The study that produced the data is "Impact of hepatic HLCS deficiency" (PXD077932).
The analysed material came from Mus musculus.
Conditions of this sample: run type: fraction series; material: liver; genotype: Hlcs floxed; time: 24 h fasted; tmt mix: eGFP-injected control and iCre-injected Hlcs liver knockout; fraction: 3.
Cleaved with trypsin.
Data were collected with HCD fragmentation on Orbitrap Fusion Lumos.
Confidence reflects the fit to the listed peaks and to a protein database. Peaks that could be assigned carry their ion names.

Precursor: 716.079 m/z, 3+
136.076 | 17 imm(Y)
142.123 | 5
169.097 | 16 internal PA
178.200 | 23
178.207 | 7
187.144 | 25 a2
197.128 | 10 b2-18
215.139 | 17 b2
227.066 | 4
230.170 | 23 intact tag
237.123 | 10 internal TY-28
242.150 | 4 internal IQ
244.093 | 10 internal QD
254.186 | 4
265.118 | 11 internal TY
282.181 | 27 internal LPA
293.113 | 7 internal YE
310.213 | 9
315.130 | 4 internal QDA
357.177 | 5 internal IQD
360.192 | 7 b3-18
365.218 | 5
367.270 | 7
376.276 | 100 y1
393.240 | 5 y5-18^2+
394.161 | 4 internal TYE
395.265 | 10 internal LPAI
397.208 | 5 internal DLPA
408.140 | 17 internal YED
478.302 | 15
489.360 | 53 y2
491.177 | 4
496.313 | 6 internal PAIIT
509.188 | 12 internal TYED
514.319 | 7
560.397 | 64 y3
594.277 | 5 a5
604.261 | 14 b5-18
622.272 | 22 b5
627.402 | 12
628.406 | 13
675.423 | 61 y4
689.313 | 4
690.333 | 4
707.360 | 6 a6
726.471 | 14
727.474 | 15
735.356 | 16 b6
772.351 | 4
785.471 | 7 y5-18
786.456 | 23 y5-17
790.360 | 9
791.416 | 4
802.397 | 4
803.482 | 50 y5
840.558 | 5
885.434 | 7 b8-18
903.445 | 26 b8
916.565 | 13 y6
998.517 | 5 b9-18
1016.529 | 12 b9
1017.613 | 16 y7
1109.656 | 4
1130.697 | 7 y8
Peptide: ITYEDLPAIITIQDAIK(tmt), probability 99%
Formula: C96[13C]4H165N20[15N]O30; Cleavages seen: 12 of 16; Protein's organism: Mus musculus; Order not fixed by the main ion series: I1-T2, Y3-D5, P7-A8